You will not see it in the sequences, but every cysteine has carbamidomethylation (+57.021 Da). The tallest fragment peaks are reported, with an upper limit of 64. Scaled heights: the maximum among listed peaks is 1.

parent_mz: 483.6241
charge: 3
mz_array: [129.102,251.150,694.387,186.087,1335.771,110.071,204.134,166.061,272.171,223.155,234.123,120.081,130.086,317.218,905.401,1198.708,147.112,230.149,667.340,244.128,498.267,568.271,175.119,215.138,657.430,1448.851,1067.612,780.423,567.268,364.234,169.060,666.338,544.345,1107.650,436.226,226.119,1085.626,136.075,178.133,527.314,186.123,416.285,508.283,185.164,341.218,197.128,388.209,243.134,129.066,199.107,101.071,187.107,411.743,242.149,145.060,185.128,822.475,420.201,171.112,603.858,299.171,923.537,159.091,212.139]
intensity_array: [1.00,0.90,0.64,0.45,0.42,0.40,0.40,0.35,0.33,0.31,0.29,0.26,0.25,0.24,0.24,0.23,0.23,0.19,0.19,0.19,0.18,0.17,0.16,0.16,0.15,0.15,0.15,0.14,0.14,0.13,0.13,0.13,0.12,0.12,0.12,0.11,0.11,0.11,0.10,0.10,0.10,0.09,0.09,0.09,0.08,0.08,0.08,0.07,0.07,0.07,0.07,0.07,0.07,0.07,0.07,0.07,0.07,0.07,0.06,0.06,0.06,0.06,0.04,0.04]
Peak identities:
m/z 147.112: y1
m/z 204.134: y2
m/z 317.218: y3
m/z 416.285: y4
m/z 544.345: y5
m/z 657.430: y6
m/z 1085.626: y10
m/z 1198.708: y11
m/z 1335.771: y12
m/z 251.150: b2
m/z 364.234: b3
m/z 129.102: y1-18
m/z 130.086: y1-17
m/z 186.123: y2-18
m/z 187.107: y2-17
m/z 527.314: y5-17
m/z 1067.612: y10-18
m/z 388.209: b7-17^2+
m/z 508.283: b9-18^2+
m/z 223.155: a2
m/z 1448.851: parent
m/z 341.218: internal LQV
m/z 101.071: immonium Q
m/z 110.071: immonium H
Rank 1: LHLEGNKLQVLGK
Estimated confidence: 99%
Could also be: nothing close
Monoisotopic mass: 1447.8511 Da
Intensity explained: 49%
Source protein: Leucine-rich alpha-2-glycoprotein (LRG1, P02750)
Protein positions: 217-229
Protein's organism: Homo sapiens
Measured neutral mass: 1447.850 Da
Residues the ladder does not order: E4-K7

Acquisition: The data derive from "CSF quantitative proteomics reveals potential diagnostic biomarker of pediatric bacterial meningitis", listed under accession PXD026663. The origin of the sample is Homo sapiens. CSF 50 ul, RapigestSF denaturation, DTT reduction, IAM alkylation, overnight trypsin digestion, desalting; nanoLC (EASY-nLC 1000) Q Exactive Plus, 120 min gradient, DDA HCD. Recorded for this sample: material: cerebrospinal fluid. The proteins had been digested by trypsin. Note that fragments of known charge are reported as if singly charged.